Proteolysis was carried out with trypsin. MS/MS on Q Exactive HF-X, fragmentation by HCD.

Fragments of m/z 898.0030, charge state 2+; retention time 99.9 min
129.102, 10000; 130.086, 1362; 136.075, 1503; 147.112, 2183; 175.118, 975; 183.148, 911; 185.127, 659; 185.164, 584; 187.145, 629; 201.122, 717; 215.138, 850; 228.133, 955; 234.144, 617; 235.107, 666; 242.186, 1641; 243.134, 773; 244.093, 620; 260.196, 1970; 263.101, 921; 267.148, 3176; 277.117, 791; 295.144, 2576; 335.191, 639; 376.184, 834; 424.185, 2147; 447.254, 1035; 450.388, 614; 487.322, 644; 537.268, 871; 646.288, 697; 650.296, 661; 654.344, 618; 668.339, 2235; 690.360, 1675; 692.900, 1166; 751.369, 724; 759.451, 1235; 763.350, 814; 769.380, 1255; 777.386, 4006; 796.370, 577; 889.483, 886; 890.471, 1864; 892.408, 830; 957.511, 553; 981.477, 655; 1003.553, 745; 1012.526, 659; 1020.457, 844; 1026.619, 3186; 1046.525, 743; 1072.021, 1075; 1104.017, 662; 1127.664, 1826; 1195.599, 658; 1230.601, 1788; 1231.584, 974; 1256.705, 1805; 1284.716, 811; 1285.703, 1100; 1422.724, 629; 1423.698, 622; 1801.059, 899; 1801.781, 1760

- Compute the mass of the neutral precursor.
  First m/z − 1.00728, then × 2: 1793.991 Da.

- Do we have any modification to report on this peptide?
  Yes, it has cyclisation to pyroglutamate on the N-terminus.

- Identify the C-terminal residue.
  K = lysine.

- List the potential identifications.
  [-17.0265]-QWLKETPDTLLNILK (99%)

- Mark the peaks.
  {"y1-H2O": 129.102, "y9": 1026.619, "b5": 668.339, "y1": 147.112, "y2": 260.196, "y10": 1127.664, "y11": 1256.705, "y2-H2O": 242.186, "y1-NH3": 130.086, "b6": 769.380, "y12++": 692.900, "parent-NH3++": 889.483, "b6-H2O": 751.369, "b10": 1195.599, "y4": 487.322, "b12": 1422.724, "int(PDTLLN)": 654.344}
Further peaks fit a co-eluting peptide: FFELIQGTEIDIFSYKPTLLTSK, charge 3, m/z 897.48; its peaks: y2 234.144, b2 295.144, y3 335.191, b3 424.185, b4 537.268, y11 1284.716